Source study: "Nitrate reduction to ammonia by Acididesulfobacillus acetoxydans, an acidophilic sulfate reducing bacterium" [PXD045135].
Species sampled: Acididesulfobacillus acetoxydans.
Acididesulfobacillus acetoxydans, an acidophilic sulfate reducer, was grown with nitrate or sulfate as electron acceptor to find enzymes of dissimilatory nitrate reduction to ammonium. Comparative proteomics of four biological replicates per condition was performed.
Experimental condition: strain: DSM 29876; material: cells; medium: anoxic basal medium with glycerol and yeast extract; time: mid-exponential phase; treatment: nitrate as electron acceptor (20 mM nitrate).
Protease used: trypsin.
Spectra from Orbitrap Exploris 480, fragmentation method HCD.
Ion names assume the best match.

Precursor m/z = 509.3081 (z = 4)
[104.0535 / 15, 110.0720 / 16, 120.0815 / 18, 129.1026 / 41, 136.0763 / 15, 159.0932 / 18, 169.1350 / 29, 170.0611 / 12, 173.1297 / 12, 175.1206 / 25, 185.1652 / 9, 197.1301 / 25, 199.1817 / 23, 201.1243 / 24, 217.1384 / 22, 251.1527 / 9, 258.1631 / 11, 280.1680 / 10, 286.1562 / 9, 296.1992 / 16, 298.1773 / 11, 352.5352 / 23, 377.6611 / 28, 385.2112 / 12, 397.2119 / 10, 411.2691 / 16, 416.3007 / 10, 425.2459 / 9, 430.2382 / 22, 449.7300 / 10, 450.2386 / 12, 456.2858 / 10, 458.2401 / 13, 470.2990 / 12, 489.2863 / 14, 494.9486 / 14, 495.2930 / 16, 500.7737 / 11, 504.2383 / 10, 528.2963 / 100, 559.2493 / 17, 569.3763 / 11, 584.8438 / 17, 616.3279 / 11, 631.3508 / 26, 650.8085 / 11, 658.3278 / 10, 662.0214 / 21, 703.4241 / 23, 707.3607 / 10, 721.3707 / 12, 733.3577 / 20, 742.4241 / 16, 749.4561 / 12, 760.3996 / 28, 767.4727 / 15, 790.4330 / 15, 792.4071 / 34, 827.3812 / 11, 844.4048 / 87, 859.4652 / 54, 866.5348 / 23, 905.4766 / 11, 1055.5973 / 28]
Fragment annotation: 175.1206: y1; 280.1680: internal-VPT-H2O; 296.1992: internal-PVV; 298.1773: internal-VPT; 352.5352: y9³⁺; 430.2382: y7²⁺; 456.2858: internal-KDIV; 470.2990: b4; 489.2863: y13³⁺; 528.2963: y9²⁺; 569.3763: b5; 584.8438: y10²⁺; 631.3508: y5; 749.4561: b7-H2O; 760.3996: y6; 767.4727: b7; 859.4652: y7; 866.5348: b8; 1055.5973: y9
Best candidate: IKDIVPTVLPVVEAQEKR, probability 99%
Modified residues: none | Matched intensity: 37% | Bonds covered: 9 of 17 | Species: Acididesulfobacillus acetoxydans | Measured neutral mass: 2033.203 Da | Residues whose order the peaks leave open: I1-I4, P6-T7, P10-V11, A14-K17